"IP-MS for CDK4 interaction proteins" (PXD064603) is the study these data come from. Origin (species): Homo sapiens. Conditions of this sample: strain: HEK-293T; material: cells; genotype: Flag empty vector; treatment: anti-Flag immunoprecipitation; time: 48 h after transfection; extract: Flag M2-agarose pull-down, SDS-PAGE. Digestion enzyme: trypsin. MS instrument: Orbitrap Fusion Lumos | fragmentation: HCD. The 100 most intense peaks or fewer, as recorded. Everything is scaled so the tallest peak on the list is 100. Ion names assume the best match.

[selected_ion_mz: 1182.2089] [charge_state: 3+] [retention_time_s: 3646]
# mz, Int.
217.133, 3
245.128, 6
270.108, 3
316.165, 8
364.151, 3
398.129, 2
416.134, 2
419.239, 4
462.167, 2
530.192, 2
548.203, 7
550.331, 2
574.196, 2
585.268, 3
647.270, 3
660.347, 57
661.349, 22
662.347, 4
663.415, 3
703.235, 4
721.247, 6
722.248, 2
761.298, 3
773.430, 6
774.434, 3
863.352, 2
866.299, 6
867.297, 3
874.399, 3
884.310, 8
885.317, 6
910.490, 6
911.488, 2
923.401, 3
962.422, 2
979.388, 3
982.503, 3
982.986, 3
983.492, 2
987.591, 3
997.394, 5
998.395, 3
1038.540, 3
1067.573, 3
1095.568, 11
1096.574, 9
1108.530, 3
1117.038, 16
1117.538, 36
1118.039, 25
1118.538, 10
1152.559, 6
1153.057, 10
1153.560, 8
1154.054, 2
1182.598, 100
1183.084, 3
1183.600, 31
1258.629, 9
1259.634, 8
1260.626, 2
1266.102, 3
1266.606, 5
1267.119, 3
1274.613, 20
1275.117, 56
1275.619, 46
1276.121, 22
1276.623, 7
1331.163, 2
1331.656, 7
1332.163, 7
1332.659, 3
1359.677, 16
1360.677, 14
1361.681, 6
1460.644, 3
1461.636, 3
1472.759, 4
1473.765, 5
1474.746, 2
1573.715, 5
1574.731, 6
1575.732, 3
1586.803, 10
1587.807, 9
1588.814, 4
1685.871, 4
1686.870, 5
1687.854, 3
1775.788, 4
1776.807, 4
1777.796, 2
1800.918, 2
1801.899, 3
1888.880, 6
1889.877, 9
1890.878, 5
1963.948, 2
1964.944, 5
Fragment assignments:
245.128: y4-NH3^2
270.108: int(PGD)
316.165: int(PFA)
364.151: int(AEY)
419.239: y3
462.167: int(C[Propionamide]SAE)
574.196: b6-H2O
585.268: int(PFAPGD)
647.270: int(PGDYDV)
660.347: y6
661.349: y6 isotope
662.347: y6 2nd isotope
703.235: b7-H2O
721.247: b7
722.248: b7 isotope
773.430: y7
774.434: y7 isotope
866.299: b8-H2O
867.297: b8-H2O isotope
884.310: b8
885.317: b8 isotope
910.490: y8
911.488: y8 isotope
979.388: b9-H2O
997.394: b9
998.395: b9 isotope
1038.540: y10
1095.568: y11
1096.574: y11 isotope
1108.530: y21-NH3^2
1117.038: y21^2
1117.538: y21^2 isotope
1118.039: y21^2 2nd isotope
1118.538: y21^2 3rd isotope
1152.559: y22^2
1153.057: y22^2 isotope
1153.560: y22^2 2nd isotope
1154.054: y22^2 3rd isotope
1258.629: y12
1259.634: y12 isotope
1260.626: y12 2nd isotope
1274.613: y24^2
1275.117: y24^2 isotope
1275.619: y24^2 2nd isotope
1276.121: y24^2 3rd isotope
1331.163: y25^2
1331.656: y25^2 isotope
1332.163: y25^2 2nd isotope
1332.659: y25^2 3rd isotope
1359.677: y13
1360.677: y13 isotope
1361.681: y13 2nd isotope
1472.759: y14
1473.765: y14 isotope
1586.803: y15
1587.807: y15 isotope
1588.814: y15 2nd isotope
1685.871: y16
1686.870: y16 isotope
1800.918: y17
1963.948: y18
1964.944: y18 isotope
Matches:
1. DGSC[Propionamide]SAEYIPFAPGDYDVNITYGGAHIPGSPFR [likely, 70%]
2. anything else [unlikely, 30%]